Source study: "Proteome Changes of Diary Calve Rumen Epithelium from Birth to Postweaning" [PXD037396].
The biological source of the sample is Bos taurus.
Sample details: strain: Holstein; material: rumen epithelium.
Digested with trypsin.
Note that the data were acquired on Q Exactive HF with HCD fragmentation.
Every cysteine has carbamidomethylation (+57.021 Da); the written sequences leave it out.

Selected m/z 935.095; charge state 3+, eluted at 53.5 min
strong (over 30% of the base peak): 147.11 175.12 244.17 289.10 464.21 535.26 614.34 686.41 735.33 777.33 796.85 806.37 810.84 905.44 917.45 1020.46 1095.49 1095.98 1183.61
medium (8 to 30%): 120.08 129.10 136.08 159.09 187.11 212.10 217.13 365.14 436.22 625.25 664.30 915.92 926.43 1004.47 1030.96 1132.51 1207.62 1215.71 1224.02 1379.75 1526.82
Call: YSNVVFLEVDVDDCQDVAAECEVK
Certainty: 0.90
Share of listed intensity explained: 39%
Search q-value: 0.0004
Protein match: Thioredoxin (TXN, O97680)
Residues: 49-72
Organism: Bos taurus
Residues whose order the peaks leave open: Y1-N3, V5-Q15, C21-V23
Assignments: 120.08 = F immonium; 129.10 = y1-H2O+; 136.08 = Y immonium; 147.11 = y1+; 365.14 = b3+; 436.22 = a4+; 464.21 = b4+; 535.26 = y4+; 664.30 = y5+; 735.33 = y6+; 806.37 = y7+; 810.84 = y14-NH3++; 905.44 = y8+; 1020.46 = y9+